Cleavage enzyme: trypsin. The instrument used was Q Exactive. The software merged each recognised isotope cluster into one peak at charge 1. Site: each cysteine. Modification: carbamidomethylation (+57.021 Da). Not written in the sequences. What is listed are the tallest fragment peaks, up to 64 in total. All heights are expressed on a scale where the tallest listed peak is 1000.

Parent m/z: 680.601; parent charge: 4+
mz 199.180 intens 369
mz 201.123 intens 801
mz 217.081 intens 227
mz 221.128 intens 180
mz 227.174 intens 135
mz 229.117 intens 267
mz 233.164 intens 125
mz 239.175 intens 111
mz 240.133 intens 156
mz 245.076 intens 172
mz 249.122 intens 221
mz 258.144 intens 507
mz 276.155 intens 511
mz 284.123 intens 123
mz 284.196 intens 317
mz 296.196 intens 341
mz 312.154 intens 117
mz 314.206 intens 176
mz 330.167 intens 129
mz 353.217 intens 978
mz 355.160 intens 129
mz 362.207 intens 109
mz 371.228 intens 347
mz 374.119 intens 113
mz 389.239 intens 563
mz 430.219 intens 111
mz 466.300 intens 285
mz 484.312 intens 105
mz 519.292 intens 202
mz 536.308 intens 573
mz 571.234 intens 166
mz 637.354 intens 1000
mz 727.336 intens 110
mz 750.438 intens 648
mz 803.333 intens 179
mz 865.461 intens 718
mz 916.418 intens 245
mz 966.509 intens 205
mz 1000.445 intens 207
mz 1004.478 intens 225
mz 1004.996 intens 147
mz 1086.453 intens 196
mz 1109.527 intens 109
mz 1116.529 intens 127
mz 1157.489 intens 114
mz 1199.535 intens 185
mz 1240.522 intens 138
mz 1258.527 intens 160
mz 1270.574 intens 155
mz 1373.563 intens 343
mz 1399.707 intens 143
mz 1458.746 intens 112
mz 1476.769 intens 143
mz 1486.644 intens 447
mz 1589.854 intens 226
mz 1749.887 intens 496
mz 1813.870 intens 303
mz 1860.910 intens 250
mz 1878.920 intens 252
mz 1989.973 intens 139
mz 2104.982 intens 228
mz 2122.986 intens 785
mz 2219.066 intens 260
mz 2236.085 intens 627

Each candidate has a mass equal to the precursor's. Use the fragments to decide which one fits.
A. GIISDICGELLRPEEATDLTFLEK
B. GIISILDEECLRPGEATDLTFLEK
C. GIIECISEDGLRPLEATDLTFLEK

B
Looking at matched b and y ions, we get 9 for A, 18 for B and 8 for C.

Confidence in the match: 99%
Fragment ions:
276.155,y2
389.239,y3
536.308,y4
637.354,y5
750.438,y6
865.461,y7
966.509,y8
1476.769,y13
1589.854,y14
1749.887,y15
1878.920,y16
1004.478,y17^2
2122.986,y18
2236.085,y19
284.196,b3
371.228,b4
484.312,b5
1399.707,b12
258.144,y2-H2O
1458.746,y13-H2O
1860.910,y16-H2O
1989.973,y17-H2O
2104.982,y18-H2O
2219.066,y19-NH3
1109.527,y19-H2O^2
353.217,b4-H2O
466.300,b5-H2O
199.180,int(II-CO)
201.123,int(IS)
217.081,int(TD)
221.128,int(TF-CO)
227.174,int(II)
229.117,int(LD)
245.076,int(DE)
249.122,int(TF)
284.123,int(PGE)
296.196,int(IIS-H2O)
312.154,int(TDL-H2O)
314.206,int(IIS)
330.167,int(TDL)
355.160,int(PGEA)
362.207,int(LTF)
374.119,int(DEE)
430.219,int(CLR)
571.234,int(PGEATD)